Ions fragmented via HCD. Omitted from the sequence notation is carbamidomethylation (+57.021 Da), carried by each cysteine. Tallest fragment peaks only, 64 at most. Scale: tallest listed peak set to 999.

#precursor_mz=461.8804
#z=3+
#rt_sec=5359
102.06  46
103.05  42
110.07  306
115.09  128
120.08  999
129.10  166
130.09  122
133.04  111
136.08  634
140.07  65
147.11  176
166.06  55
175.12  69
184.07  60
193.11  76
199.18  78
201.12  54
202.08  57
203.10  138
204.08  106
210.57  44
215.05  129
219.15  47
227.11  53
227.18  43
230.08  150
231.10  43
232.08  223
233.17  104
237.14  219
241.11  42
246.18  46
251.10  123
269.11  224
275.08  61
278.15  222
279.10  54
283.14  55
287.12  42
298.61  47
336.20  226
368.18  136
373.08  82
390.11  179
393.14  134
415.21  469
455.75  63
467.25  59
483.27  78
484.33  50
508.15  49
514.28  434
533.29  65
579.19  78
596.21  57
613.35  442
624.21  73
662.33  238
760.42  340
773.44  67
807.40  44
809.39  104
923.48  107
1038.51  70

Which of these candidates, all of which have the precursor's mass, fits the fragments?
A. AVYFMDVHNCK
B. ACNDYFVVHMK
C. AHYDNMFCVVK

Answer: B
Number of matched b and y ions: 1 for A, 10 for B and 2 for C.

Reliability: 99%
Assigned peaks: 120.08 = Imm-F | 136.08 = Imm-Y | 415.21 = y3 | 613.35 = y5 | 514.28 = y4 | 760.42 = y6 | 110.07 = Imm-H | 336.20 = int(VVH) | 269.11 = int(HM) | 232.08 = b2 | 278.15 = y2 | 237.14 = int(VH) | 390.11 = int(CND) | 147.11 = y1 | 129.10 = y1-H2O | 230.08 = int(ND) | 368.18 = int(VHM) | 393.14 = int(NDY) | 251.10 = int(DY-CO) | 130.09 = y1-NH3 | 133.04 = Imm-C(cam) | 923.48 = y7 | 204.08 = a2 | 483.27 = int(FVVH) | 624.21 = b5 | 1038.51 = y8 | 275.08 = int(CN) | 467.25 = int(VVHM) | 596.21 = a5 | 202.08 = int(ND-CO) | 279.10 = int(DY) | 241.11 = int(HM-CO)